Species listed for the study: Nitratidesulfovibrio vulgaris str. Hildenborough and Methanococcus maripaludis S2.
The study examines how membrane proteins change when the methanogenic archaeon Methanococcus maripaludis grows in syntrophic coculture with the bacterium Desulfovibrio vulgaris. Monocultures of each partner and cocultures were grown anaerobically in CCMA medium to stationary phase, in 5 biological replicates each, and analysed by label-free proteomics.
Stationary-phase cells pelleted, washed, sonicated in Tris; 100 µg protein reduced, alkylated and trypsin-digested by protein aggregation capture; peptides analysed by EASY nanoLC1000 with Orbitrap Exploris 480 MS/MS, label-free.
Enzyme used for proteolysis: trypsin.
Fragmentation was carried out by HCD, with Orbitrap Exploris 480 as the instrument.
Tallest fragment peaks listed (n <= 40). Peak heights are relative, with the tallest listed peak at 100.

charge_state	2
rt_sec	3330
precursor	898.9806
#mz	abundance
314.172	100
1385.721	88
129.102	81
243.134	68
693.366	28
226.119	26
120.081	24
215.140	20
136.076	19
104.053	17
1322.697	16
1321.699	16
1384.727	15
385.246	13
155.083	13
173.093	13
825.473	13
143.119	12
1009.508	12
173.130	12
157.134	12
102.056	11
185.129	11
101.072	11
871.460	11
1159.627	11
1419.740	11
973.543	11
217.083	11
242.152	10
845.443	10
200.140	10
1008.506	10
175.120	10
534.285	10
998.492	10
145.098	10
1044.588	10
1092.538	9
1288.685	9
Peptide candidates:
1. LEAVPEDAFSLIFAFK - 90%
Modifications: none
Formula: C87H129N17O24
Monoisotopic mass: 1795.9396 Da
Protein's organism: Methanococcus maripaludis
Neutral mass: 1795.947 Da
Stretches of unproven order: L1-E2, P5-F9, S10-K16
Fragment ions: 102.056 (E immonium), 120.081 (F immonium), 129.102 (y1-H2O), 215.140 (a2), 243.134 (b2), 314.172 (b3), 825.473 (y7), 1384.727 (y12)